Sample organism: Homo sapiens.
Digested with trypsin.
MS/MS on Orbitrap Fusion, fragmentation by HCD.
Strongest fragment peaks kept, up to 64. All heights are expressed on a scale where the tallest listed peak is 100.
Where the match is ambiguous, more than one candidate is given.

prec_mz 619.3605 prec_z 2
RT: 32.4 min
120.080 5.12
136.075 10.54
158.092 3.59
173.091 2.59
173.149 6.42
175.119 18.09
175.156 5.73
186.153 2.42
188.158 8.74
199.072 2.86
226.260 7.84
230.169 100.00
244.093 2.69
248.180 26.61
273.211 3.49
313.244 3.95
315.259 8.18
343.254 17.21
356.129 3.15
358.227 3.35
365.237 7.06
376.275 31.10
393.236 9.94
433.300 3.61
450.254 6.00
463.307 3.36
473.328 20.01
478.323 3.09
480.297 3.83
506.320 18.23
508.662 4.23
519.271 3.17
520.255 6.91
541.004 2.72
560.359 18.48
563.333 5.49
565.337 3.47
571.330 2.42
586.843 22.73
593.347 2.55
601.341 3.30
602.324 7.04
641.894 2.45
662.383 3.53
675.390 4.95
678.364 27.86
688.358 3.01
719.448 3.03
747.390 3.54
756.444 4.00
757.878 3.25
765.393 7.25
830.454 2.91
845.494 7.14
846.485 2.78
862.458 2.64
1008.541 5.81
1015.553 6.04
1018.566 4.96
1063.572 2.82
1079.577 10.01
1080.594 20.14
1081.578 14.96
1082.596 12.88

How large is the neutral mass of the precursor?
The neutral mass is 1236.706 Da, from (m/z − 1.00728) × 2.

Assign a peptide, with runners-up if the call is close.
- (tmt)-YGLDSPK(tmt), probability 99%

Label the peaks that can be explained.
mz,ion
136.075,Imm-Y
230.169,tag ion
365.237,a1
376.275,y1
393.236,b1
450.254,b2
473.328,y2
560.359,y3
563.333,b3
675.390,y4
678.364,b4
747.390,b5-H2O
765.393,b5
845.494,y6
862.458,b6

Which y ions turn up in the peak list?
y1, y2, y3, y4 and y6.